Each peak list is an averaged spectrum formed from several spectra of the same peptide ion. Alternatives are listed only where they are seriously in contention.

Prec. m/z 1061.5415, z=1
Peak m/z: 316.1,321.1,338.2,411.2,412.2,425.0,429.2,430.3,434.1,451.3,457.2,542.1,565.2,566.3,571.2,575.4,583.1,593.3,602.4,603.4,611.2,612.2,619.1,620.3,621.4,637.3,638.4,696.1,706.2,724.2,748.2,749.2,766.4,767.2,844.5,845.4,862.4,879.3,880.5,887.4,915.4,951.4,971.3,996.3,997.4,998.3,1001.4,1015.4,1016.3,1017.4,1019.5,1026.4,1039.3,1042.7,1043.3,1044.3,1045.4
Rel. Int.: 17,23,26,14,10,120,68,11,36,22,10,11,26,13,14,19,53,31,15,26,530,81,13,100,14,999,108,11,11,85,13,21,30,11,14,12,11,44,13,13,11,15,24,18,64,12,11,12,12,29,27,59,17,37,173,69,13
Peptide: Q[Gln->pyro-Glu]ALEWIYR
Estimated confidence: 99%
Modifications: cyclisation to pyroglutamate on Q1 | Monoisotopic mass: 1060.5342 Da | Share of listed intensity explained: 67% | Bonds covered: 3 of 7 | Source protein: DNA mismatch repair protein MutS (mutS, P23909) | Position in protein: 841-848 | Protein's organism: Escherichia coli | Order not fixed by the main ion series: Q1-E4, Y7-R8
Assigned peaks: 425.0 (b(4)), 611.2 (b(5)), 612.2 (b(5) 13C), 620.3 (y(4)-NH3), 621.4 (y(4)-NH3 13C), 637.3 (y(4)), 638.4 (y(4) 13C), 724.2 (b(6)), 1043.3 (precursor-H2O)

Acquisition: The sample was sourced from Escherichia coli. Fragmentation | CID. Expect fragment mass errors of up to 0.5 m/z.